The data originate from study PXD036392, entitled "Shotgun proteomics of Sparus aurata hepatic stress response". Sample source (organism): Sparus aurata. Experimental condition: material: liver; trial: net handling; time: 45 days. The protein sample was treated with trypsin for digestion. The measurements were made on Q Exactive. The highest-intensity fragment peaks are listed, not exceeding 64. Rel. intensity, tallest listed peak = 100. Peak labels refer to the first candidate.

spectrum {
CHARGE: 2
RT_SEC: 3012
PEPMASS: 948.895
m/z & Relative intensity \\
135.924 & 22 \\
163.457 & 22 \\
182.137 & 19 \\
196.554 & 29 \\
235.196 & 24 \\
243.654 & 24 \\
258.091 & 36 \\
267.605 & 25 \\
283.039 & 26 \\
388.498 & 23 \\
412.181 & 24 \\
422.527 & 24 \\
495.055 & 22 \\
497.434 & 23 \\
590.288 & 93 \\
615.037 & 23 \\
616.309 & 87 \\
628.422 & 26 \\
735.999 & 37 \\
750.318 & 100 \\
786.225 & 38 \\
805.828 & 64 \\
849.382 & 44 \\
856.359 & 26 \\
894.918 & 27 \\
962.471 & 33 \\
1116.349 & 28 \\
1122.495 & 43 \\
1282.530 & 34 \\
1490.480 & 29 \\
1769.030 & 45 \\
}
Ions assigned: y6 = 590.288; y7 = 750.318; y8 = 849.382; y9 = 962.471; y10 = 1122.495; y11 = 1282.530; y14^2 = 805.828; y15^2 = 856.359
Peptide call: GQTPC(cam)AC(cam)C(cam)LVC(cam)PSSGSR 99%
Modifications: carbamidomethylation on C5, carbamidomethylation on C7, carbamidomethylation on C8 and carbamidomethylation on C11 | Molecular formula: C72H121N25O27S4 | Theoretical neutral mass: 1895.7747 Da | Bond coverage: 8 of 16 | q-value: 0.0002 | Protein: Ketohexokinase (KHK, A0A671UQB6) | Order taken from the database: G1-Q2, P4-A6, P12-R17